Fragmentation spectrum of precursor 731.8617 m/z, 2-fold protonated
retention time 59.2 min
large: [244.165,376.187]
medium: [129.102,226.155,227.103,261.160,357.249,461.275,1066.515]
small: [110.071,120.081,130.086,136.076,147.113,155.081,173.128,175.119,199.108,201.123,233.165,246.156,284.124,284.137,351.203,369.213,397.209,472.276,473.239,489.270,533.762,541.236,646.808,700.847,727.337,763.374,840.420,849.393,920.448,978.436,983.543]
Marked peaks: 284.137 y2+ +HQ, 541.236 y5+ +GAE, 727.337 y7+ +SV, 840.420 y8+ +L, 1066.515 y10+ +PE, 533.762 y10++, 646.808 y12++ +PE, 397.209 b4+, 369.213 a4+, 110.071 H immonium
Best hit: LGPEPELSVGAEHQ
Confidence: 0.90
Mods: none
Chemical formula: C63H99N17O23
Calculated mass: 1461.7100 Da
Error: -0.8 ppm
Intensity explained: 17%
Bond coverage: 6 of 13
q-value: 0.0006
Protein: BLOC-1-related complex subunit 6 (Borcs6, Q9D6W8)
Observed mass: 1461.709 Da

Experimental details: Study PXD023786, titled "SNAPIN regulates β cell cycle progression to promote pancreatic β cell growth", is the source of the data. The sample originates from Mus musculus. Experimental condition: strain: Min6; material: pancreatic beta cell line cells; treatment: anti-Flag pull-down; extract: Flag immunoprecipitation eluate. Protease used: trypsin. Mass spectrometer Orbitrap Fusion Lumos, fragmentation HCD.